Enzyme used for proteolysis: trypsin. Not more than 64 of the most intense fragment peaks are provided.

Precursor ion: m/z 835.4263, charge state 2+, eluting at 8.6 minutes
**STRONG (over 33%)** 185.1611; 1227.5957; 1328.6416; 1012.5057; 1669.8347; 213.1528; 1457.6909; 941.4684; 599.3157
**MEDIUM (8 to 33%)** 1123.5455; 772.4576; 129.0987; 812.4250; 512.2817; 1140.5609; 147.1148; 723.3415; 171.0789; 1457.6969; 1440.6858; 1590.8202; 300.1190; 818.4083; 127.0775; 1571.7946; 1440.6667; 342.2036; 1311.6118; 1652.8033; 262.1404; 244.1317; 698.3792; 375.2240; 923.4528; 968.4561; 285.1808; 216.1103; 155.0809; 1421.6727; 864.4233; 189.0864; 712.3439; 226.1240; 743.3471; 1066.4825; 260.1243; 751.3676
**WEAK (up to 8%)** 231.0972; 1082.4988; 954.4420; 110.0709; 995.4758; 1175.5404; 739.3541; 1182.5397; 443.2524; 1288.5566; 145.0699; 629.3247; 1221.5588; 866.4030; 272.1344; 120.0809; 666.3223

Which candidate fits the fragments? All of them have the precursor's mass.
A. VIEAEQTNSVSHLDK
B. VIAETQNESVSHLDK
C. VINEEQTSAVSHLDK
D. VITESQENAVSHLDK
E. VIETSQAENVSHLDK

Option E, VIETSQAENVSHLDK. Ion matches (b and y): 9 for A, 7 for B, 7 for C, 11 for D and 15 for E.

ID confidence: 99%
Interpreted peaks:
- imm H, 110.0709
- y1, 147.1148
- a2, 185.1611
- int(TS), 189.0864
- int(ET), 231.0972
- y2-H2O, 244.1317
- y2, 262.1404
- b3, 342.2036
- y3, 375.2240
- b4, 443.2524
- y4, 512.2817
- y5, 599.3157
- y6, 698.3792
- b7-NH3, 712.3439
- y7, 812.4250
- y8-H2O, 923.4528
- y8, 941.4684
- b9-H2O, 954.4420
- y9-NH3, 995.4758
- y9, 1012.5057
- y10-NH3, 1123.5455
- y10, 1140.5609
- y11, 1227.5957
- y12-NH3, 1311.6118
- y12, 1328.6416
- y13-NH3, 1440.6667
- y13, 1457.6909
- parent, 1669.8347